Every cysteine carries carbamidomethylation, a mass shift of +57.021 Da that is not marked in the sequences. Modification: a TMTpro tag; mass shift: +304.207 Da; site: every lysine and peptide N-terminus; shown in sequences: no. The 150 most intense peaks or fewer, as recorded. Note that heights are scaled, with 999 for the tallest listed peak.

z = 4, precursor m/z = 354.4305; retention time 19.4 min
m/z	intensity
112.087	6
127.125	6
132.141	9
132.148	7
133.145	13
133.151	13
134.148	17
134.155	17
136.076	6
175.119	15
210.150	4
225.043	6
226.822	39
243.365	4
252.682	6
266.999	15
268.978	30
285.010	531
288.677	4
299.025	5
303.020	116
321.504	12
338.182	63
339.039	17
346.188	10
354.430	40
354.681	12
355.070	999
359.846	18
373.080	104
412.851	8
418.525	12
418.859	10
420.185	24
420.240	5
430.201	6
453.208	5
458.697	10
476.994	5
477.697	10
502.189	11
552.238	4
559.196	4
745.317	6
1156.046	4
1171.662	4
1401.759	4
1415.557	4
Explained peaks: 175.119 y1+ +R | 338.182 y2+ +Y | 453.208 y3+ +D | 420.185 y6++ +DRD | 477.697 y7++ +D | 288.677 b2++ +RD | 346.188 b3++ +D | 321.504 b5+++ +RD | 359.846 b6+++ +D | 354.430 precursor++++ | 112.087 imm R-NH3 | 136.076 imm Y | 127.125 tag reporter | 132.141 tag reporter | 132.148 tag reporter | 133.145 tag reporter | 133.151 tag reporter | 134.148 tag reporter | 134.155 tag reporter | 354.681 precursor++++ isotope
Interpretation: RDDRDDYR
Assignment confidence: 0.99
Elemental formula: C51[13C]7H92N18[15N]2O21; Monoisotopic mass: 1413.6921 Da; Precursor error: +0.5 ppm; Intensity explained: 14%; Bond coverage: 6 of 7; Protein match: ATP-dependent RNA helicase (deaD, Q6MN50); Location: 524-531

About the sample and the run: Species: Bdellovibrio bacteriovorus HD100. The protease here was trypsin. For these measurements the instrument was Orbitrap Fusion Lumos.